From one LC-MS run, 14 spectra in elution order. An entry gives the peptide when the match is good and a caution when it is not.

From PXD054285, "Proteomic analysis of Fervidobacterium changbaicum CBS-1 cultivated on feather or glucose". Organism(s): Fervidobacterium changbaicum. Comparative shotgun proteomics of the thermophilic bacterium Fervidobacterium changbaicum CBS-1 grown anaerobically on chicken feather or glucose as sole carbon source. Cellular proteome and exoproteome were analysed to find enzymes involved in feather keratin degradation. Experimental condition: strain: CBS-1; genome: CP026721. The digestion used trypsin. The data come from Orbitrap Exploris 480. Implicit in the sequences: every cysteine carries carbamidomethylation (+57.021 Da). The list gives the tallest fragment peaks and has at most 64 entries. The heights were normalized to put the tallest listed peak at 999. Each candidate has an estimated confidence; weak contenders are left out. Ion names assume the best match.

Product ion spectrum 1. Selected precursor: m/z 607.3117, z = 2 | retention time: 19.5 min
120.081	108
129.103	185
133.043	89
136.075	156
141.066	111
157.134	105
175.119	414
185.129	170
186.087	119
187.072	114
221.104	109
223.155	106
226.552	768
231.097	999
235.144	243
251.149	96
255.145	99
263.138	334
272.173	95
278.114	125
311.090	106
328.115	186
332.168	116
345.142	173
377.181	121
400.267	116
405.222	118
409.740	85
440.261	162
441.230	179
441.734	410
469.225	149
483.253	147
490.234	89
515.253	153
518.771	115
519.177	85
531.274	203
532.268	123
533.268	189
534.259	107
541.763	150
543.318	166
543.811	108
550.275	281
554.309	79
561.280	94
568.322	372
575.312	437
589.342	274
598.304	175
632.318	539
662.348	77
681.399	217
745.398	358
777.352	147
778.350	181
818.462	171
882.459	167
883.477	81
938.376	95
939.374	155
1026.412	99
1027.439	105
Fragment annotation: 157.134 (a2) | 175.119 (y1) | 185.129 (b2) | 255.145 (y2-17) | 272.173 (y2) | 332.168 (b3) | 405.222 (b4-64) | 441.230 (a4) | 441.734 (y8(2+)) | 469.225 (b4) | 483.253 (y9-64(2+)) | 515.253 (y9(2+)) | 561.280 (y5) | 568.322 (y6-64) | 575.312 (precursor-64(2+)) | 589.342 (b6-64) | 598.304 (precursor-18(2+)) | 632.318 (y6) | 681.399 (y7-64) | 745.398 (y7) | 818.462 (y8-64) | 882.459 (y8)
Putative IDs: {"IAM[Oxidation]HIAAM[Oxidation]APR": "99%"}
Molecular formula: C51H88N16O14S2 | Species: Fervidobacterium changbaicum | Neutral mass: 1212.609 Da

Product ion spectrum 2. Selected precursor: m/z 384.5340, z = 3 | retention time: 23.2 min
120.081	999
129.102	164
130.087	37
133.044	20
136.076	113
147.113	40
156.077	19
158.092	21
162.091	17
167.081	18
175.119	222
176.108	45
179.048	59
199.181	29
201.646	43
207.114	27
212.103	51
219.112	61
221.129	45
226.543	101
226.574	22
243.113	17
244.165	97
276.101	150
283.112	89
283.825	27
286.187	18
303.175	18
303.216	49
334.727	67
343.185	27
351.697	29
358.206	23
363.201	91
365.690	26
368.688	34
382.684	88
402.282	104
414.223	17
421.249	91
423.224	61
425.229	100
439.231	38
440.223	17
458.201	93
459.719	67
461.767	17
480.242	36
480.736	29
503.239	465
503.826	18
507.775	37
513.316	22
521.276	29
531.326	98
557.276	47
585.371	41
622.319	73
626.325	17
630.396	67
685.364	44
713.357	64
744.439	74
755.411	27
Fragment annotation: 136.076 (Imm-Y) | 158.092 (y1-17) | 175.119 (y1) | 201.646 (y3(2+)) | 283.112 (a2) | 286.187 (y2-17) | 303.216 (y2) | 363.201 (precursor-64(3+)) | 402.282 (y3) | 421.249 (y7(2+)) | 480.242 (b8-18(2+)) | 513.316 (y4-18) | 531.326 (y4) | 557.276 (b5-64) | 630.396 (y5) | 744.439 (y6)
Putative IDs: {"M[Oxidation]YPNVEVKR": "99%"}
Molecular formula: C50H82N14O15S | Species: Fervidobacterium changbaicum | Neutral mass: 1150.580 Da

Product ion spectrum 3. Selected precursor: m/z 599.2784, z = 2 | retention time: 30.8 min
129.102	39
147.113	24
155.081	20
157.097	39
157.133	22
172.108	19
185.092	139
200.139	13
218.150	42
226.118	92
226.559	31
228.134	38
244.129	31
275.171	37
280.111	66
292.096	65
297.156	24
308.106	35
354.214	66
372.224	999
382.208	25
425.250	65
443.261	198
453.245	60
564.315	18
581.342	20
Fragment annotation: 129.102 (y1-18) | 147.113 (y1) | 157.133 (a2)
Putative IDs: {"ALDEM[Oxidation]LSAM[Oxidation]GK": "60%"}
Neutral mass: 1196.542 Da

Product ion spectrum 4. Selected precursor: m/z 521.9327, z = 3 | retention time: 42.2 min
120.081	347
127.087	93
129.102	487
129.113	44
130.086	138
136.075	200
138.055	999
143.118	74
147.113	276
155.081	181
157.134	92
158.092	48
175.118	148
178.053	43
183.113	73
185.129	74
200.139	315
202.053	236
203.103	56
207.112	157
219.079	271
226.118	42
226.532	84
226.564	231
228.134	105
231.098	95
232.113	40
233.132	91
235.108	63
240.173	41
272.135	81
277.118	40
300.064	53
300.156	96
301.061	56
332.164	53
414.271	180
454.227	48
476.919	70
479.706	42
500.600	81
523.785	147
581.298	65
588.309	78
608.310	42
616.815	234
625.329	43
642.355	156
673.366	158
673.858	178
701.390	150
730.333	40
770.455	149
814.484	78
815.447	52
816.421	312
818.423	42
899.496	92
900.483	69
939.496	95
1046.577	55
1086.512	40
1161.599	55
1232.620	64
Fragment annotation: 120.081 (Imm-F) | 129.102 (y1-18) | 130.086 (y1-17) | 147.113 (y1) | 155.081 (b2-64) | 219.079 (b2) | 300.156 (internal IAD) | 332.164 (b3) | 414.271 (y4) | 454.227 (b5-64) | 500.600 (precursor-64(3+)) | 523.785 (y9(2+)) | 581.298 (y10(2+)) | 608.310 (y11-17(2+)) | 616.815 (y11(2+)) | 625.329 (y6-17) | 642.355 (y6) | 673.366 (y12(2+)) | 770.455 (y7) | 899.496 (y8) | 1046.577 (y9) | 1161.599 (y10) | 1232.620 (y11)
Putative IDs: {"AM[Oxidation]IADFEKNNPGIK": "99%"}
Molecular formula: C68H110N18O22S | Species: Fervidobacterium changbaicum | Neutral mass: 1562.776 Da

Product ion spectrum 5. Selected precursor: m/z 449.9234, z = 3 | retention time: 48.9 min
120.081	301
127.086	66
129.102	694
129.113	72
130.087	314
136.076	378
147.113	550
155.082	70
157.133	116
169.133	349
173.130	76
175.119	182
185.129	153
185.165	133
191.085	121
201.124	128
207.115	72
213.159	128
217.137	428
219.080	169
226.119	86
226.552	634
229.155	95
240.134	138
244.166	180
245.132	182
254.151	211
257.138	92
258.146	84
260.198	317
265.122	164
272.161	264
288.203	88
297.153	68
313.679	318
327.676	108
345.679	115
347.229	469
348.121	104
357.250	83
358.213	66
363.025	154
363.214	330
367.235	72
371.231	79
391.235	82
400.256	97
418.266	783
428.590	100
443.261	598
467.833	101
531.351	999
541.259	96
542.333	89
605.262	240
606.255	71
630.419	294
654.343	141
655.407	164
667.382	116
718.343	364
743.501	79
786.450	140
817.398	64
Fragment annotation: 129.102 (y1-18) | 130.087 (y1-17) | 147.113 (y1) | 155.082 (b2-64) | 191.085 (a2) | 201.124 (y4-17(2+)) | 219.080 (b2) | 254.151 (internal LAS-18) | 260.198 (y2) | 272.161 (internal LAS) | 347.229 (y3) | 348.121 (b3) | 371.231 (internal KEL) | 400.256 (y4-18) | 418.266 (y4) | 428.590 (precursor-64(3+)) | 531.351 (y5) | 541.259 (b5-64) | 605.262 (b5) | 630.419 (y6) | 654.343 (b6-64) | 718.343 (b6) | 743.501 (y7)
Putative IDs: {"M[Oxidation]AEKELVLASLK": "99%"}
Molecular formula: C59H106N14O19S | Species: Fervidobacterium changbaicum | Neutral mass: 1346.748 Da

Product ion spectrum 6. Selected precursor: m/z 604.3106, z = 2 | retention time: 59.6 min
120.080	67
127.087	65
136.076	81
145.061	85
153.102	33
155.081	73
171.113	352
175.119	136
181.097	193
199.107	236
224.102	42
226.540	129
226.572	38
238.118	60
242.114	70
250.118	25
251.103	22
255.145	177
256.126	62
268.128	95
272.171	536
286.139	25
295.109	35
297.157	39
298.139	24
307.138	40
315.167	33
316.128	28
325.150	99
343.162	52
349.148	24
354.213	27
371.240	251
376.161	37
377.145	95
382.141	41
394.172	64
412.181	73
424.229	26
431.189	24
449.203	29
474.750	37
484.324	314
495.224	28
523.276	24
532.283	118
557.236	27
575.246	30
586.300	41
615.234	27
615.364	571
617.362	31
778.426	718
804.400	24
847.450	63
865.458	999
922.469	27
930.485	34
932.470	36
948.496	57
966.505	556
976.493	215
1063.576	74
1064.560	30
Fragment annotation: 127.087 (internal GP-28) | 136.076 (Imm-Y) | 145.061 (b2) | 155.081 (internal GP) | 171.113 (internal PT-28) | 175.119 (y1) | 181.097 (internal PT-18) | 199.107 (internal PT) | 224.102 (b3-18) | 242.114 (b3) | 251.103 (internal SY) | 255.145 (y2-17) | 268.128 (internal PTS-18) | 272.171 (y2) | 286.139 (internal PTS) | 295.109 (internal YM) | 315.167 (a4) | 325.150 (b4-18) | 343.162 (b4) | 354.213 (y3-17) | 371.240 (y3) | 382.141 (internal SYM) | 412.181 (b5-18) | 424.229 (y7-18(2+)) | 449.203 (internal PTSY) | 474.750 (y8-18(2+)) | 484.324 (y4) | 495.224 (internal SYML) | 523.276 (y9-18(2+)) | 532.283 (y9(2+)) | 575.246 (b6-18) | 615.364 (y5) | 778.426 (y6) | 847.450 (y7-18) | 865.458 (y7) | 948.496 (y8-18) | 966.505 (y8)
Putative IDs: {"SGPTSYMLVPR": "99%"}
Molecular formula: C53H86N14O16S | Species: Fervidobacterium changbaicum | Neutral mass: 1206.607 Da

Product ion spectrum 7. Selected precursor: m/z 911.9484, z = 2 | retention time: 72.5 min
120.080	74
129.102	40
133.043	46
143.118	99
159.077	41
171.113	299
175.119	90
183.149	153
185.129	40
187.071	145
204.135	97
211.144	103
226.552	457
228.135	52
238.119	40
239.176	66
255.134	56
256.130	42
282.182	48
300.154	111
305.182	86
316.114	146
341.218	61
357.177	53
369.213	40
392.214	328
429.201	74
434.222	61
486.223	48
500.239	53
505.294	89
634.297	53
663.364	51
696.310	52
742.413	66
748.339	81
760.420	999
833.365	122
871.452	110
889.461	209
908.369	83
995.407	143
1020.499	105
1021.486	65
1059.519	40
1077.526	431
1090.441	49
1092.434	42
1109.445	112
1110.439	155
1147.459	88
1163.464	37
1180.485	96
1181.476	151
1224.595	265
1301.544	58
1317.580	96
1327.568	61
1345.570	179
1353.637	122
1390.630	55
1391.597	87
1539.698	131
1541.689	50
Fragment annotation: 120.080 (Imm-F) | 129.102 (y1-18) | 143.118 (a2) | 159.077 (internal GT) | 171.113 (b2) | 185.129 (internal AI) | 187.071 (internal GE) | 204.135 (y2) | 238.119 (internal PGT-18) | 256.130 (internal PGT) | 300.154 (internal IGE) | 305.182 (y3) | 316.114 (internal GEE) | 341.218 (b4) | 369.213 (internal PGTI) | 392.214 (y4) | 429.201 (internal IGEE) | 505.294 (y5) | 663.364 (y7) | 742.413 (y8-18) | 760.420 (y8) | 871.452 (y9-18) | 889.461 (y9) | 1020.499 (y10) | 1059.519 (y11-18) | 1077.526 (y11) | 1224.595 (y12) | 1353.637 (y13) | 1539.698 (y15)
Putative IDs: {"VAIGEEFGMEPGTISTGK": "99%"}
Molecular formula: C79H127N19O28S | Species: Fervidobacterium changbaicum | Neutral mass: 1821.882 Da

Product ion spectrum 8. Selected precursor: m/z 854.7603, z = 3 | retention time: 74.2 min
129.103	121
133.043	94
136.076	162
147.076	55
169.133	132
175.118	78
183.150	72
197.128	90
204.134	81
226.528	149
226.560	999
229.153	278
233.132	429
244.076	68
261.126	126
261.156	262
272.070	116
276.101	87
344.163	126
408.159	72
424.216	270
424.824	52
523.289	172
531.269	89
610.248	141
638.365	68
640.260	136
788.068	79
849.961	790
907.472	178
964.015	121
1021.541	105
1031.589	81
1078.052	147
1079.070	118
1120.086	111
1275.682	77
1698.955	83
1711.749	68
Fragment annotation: 129.103 (y1-18) | 136.076 (Imm-Y) | 197.128 (b2-64) | 204.134 (y2) | 233.132 (a2) | 261.126 (b2) | 261.156 (y3) | 344.163 (b3-64) | 408.159 (b3) | 424.216 (y4) | 523.289 (y5) | 849.961 (y16(2+)) | 907.472 (y17(2+)) | 964.015 (y18(2+)) | 1031.589 (y10) | 1078.052 (y20(2+))
Putative IDs: {"M[Oxidation]LM[Oxidation]NNLDPEVARDPANLIVYGGK": "90%"}
Molecular formula: C110H180N30O36S2 | Species: Fervidobacterium changbaicum | Neutral mass: 2561.259 Da

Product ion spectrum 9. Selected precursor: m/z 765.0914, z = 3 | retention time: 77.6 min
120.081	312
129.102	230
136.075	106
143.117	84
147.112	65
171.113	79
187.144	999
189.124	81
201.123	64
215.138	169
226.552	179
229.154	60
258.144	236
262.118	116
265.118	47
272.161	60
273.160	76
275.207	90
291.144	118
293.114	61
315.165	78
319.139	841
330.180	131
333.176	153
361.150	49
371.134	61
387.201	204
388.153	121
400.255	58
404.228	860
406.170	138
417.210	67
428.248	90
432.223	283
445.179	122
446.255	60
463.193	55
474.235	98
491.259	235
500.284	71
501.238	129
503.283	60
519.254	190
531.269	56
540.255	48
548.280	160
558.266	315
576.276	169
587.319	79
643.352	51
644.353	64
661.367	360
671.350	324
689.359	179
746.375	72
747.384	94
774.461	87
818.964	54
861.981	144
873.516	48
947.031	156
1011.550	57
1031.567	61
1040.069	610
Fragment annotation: 129.102 (y1-18) | 136.075 (Imm-Y) | 147.112 (y1) | 187.144 (a2) | 215.138 (b2) | 258.144 (internal GLS) | 272.161 (b3) | 275.207 (y2) | 861.981 (y15(2+)) | 947.031 (y17(2+)) | 1011.550 (y18(2+)) | 1040.069 (y19(2+))
Putative IDs: {"TIGEGLSMGERYQLAVSLLKK": "90%"}
Molecular formula: C101H173N27O31S | Species: Fervidobacterium changbaicum | Neutral mass: 2292.252 Da

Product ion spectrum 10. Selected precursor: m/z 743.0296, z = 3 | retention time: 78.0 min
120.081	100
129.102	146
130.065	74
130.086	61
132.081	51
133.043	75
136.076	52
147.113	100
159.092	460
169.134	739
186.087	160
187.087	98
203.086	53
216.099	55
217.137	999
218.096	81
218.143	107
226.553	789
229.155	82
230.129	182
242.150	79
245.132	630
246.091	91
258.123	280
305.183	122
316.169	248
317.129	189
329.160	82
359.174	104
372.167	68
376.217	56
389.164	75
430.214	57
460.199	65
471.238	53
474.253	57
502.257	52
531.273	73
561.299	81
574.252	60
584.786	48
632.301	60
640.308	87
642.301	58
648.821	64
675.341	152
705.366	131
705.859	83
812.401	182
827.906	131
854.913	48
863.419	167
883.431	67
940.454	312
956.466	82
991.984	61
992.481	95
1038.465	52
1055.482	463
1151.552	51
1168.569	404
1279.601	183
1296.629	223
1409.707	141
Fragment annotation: 129.102 (y1-18) | 130.086 (y1-17) | 147.113 (y1) | 159.092 (Imm-W) | 186.087 (internal AN) | 203.086 (internal MA) | 217.137 (a2) | 218.096 (internal NM-28) | 230.129 (internal AW-28) | 242.150 (internal LQ) | 245.132 (b2) | 246.091 (internal NM) | 258.123 (internal AW) | 305.183 (y3) | 316.169 (b3) | 317.129 (internal ANM) | 329.160 (internal AWA) | 359.174 (internal NML) | 372.167 (internal WAN) | 376.217 (y4) | 389.164 (internal MAW) | 430.214 (internal ANML) | 460.199 (internal MAWA) | 474.253 (a4) | 502.257 (b4) | 561.299 (y6) | 584.786 (y12(2+)) | 640.308 (y13-17(2+)) | 648.821 (y13(2+)) | 675.341 (y7) | 705.366 (y14(2+)) | 812.401 (y8) | 827.906 (y16(2+)) | 854.913 (y17-17(2+)) | 863.419 (y17(2+)) | 883.431 (y9) | 940.454 (y10) | 956.466 (y18(2+)) | 991.984 (y19(2+)) | 992.481 (y19(2+) M+1) | 1038.465 (y11-17) | 1055.482 (y11) | 1151.552 (y12-17) | 1168.569 (y12) | 1279.601 (y13-17) | 1296.629 (y13) | 1409.707 (y14)
Putative IDs: {"IMAWANMLQIDGAHNANASAK": "99%"}
Molecular formula: C95H151N29O29S2 | Species: Fervidobacterium changbaicum | Neutral mass: 2226.067 Da

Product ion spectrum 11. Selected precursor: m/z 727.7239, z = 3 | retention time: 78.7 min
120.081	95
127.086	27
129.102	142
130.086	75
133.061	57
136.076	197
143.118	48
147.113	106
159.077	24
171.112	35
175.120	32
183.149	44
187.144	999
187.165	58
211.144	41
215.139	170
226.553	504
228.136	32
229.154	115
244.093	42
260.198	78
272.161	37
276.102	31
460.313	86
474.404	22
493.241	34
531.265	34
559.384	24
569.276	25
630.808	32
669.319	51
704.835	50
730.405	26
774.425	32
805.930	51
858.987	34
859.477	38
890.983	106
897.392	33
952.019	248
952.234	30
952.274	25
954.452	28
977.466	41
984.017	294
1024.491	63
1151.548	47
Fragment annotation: 129.102 (y1-18) | 130.086 (y1-17) | 136.076 (Imm-Y) | 143.118 (internal IG-28) | 147.113 (y1) | 171.112 (internal IG) | 187.144 (y3(2+)) | 215.139 (b2) | 244.093 (internal GEG) | 260.198 (y2) | 272.161 (b3) | 460.313 (y4) | 559.384 (y5) | 805.930 (y14(2+)) | 858.987 (y16-64(2+)) | 890.983 (y16(2+)) | 952.019 (y18-64(2+)) | 984.017 (y18(2+))
Putative IDs: {"TIGEGLSM[Oxidation]GERYQLAVSLLK": "90%"}
Molecular formula: C95H161N25O31S | Species: Fervidobacterium changbaicum | Neutral mass: 2180.150 Da

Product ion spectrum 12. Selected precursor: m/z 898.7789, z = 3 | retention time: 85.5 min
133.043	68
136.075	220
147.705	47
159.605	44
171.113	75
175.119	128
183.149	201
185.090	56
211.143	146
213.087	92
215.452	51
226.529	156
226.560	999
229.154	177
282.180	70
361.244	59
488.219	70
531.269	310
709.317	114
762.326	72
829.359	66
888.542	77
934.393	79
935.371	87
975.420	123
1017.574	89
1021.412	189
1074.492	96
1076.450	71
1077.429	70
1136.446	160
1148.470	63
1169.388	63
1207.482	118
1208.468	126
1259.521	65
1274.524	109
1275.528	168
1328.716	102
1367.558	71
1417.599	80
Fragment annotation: 136.075 (Imm-Y) | 229.154 (y4-17(2+)) | 361.244 (y3) | 488.219 (b8(2+)) | 888.542 (y8) | 975.420 (b8) | 1017.574 (y9) | 1074.492 (b9) | 1328.716 (y12)
Putative IDs: {"YIHTPSEM[Oxidation]VYEPDVEATIELTIK": "90%"}
Molecular formula: C121H188N26O41S | Species: Fervidobacterium changbaicum | Neutral mass: 2693.315 Da

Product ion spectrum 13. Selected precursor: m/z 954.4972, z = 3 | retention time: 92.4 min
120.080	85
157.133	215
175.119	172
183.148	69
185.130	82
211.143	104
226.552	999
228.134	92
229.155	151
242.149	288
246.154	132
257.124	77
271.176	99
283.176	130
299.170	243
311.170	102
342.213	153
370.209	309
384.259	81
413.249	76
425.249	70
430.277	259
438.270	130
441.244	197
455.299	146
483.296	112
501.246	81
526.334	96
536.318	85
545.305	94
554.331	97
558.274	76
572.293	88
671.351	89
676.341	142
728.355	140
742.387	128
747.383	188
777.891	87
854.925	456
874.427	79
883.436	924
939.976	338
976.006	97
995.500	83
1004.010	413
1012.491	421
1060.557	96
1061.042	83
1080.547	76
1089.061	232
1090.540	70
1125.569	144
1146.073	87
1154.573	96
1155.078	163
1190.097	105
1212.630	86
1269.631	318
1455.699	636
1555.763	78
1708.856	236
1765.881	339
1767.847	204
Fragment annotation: 157.133 (a2) | 175.119 (y1) | 185.130 (b2) | 228.134 (internal GIG) | 242.149 (b3) | 246.154 (y2) | 299.170 (internal IGAG) | 311.170 (internal GPGV) | 342.213 (y3-17) | 370.209 (b5) | 413.249 (y4-17) | 430.277 (y4) | 455.299 (a6) | 483.296 (b6) | 526.334 (a7) | 536.318 (b7-18) | 545.305 (y5) | 554.331 (b7) | 676.341 (y6) | 728.355 (y15(2+)) | 742.387 (b9) | 747.383 (y7) | 777.891 (y16(2+)) | 854.925 (y18(2+)) | 874.427 (y19-18(2+)) | 883.436 (y19(2+)) | 939.976 (y20(2+)) | 995.500 (y22-17(2+)) | 1004.010 (y22(2+)) | 1012.491 (y10) | 1060.557 (y23(2+)) | 1080.547 (y24-17(2+)) | 1089.061 (y24(2+)) | 1125.569 (y11) | 1146.073 (y25-17(2+)) | 1154.573 (y25(2+)) | 1155.078 (y25(2+) M+1) | 1190.097 (y26(2+)) | 1212.630 (y12) | 1269.631 (y13) | 1455.699 (y15) | 1708.856 (y18) | 1765.881 (y19)
Putative IDs: {"AIGAGLAMGIGAIGPGVGEGSIGAHAMDAIAR": "99%"}
Molecular formula: C122H205N37O38S2 | Species: Fervidobacterium changbaicum | Neutral mass: 2860.470 Da

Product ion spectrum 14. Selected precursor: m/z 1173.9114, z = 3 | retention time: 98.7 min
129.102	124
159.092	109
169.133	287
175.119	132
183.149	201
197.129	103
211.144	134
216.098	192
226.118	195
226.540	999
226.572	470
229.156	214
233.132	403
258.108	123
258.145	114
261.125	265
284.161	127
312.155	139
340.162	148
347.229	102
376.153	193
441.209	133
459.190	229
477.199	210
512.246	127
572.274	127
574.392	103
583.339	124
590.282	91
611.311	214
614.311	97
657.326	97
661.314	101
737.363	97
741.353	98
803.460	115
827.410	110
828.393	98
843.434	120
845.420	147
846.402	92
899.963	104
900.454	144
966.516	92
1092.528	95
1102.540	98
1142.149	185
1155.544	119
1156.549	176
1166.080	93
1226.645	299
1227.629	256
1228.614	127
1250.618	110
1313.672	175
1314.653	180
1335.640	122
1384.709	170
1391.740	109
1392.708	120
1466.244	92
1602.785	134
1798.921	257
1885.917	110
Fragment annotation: 129.102 (y1-18) | 159.092 (Imm-W) | 197.129 (b2-64) | 229.156 (y2-17) | 233.132 (a2) | 261.125 (b2) | 284.161 (internal SPV) | 312.155 (b3-64) | 347.229 (y3) | 376.153 (b3) | 459.190 (b4-18) | 477.199 (b4) | 572.274 (b5-18) | 574.392 (y5) | 590.282 (b5) | 737.363 (b6) | 803.460 (y7) | 899.963 (y16(2+)) | 966.516 (y8) | 1092.528 (b10) | 1156.549 (y20-17(2+)) | 1226.645 (y10) | 1313.672 (y11) | 1384.709 (y12) | 1602.785 (y14) | 1798.921 (y16) | 1885.917 (y17)
Putative IDs: {"M[Oxidation]IDTLFNGLAVEQWSPVSMASPYYNDKVTVK": "99%"}
Molecular formula: C159H243N37O49S2 | Species: Fervidobacterium changbaicum | Neutral mass: 3518.712 Da